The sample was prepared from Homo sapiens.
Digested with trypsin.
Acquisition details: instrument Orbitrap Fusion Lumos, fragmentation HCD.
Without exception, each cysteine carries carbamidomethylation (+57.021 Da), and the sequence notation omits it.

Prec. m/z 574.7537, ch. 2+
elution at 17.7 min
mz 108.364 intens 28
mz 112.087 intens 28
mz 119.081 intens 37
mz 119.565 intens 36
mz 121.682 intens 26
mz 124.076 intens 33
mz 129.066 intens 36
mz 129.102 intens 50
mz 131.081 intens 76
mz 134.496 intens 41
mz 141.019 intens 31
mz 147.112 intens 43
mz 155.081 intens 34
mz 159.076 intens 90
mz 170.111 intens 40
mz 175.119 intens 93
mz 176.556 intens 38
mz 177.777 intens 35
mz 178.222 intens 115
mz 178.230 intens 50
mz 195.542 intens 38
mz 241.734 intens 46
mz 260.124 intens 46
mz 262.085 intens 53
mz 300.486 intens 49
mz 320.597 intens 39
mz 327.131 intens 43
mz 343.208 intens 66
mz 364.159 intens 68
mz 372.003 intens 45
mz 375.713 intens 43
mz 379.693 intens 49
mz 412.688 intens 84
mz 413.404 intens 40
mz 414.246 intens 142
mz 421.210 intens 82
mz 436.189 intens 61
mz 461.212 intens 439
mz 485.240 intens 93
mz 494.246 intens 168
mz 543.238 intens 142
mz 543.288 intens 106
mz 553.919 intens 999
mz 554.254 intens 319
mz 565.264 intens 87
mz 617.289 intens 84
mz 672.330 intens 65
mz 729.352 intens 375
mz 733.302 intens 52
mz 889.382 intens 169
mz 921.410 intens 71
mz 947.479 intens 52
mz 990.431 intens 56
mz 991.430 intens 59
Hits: {"SATCGEEAPAR": "secure, 99%"}
Modifications: only the fixed ones | Chemical formula: C44H73N15O19S | Calculated monoisotopic mass: 1147.4928 Da | Precursor mass error: +0.1 ppm | Explained intensity: 27% | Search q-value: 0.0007 | Source protein: Laminin subunit alpha-5 (LAMA5, O15230) | Residues: 61-71 | Protein's organism: Homo sapiens | Precursor neutral mass: 1147.493 Da | Peptide ends: one end was not made by the enzyme
Assignments:
y1 175.119
y3 343.208
y4 414.246
y5 543.288
y6 672.330
y7 729.352
y8 889.382
y9 990.431
b2 159.076
b3 260.124
y8-H2O++ 436.189
a2 131.081
Imm-R-NH3 112.087
y9 isotope 991.430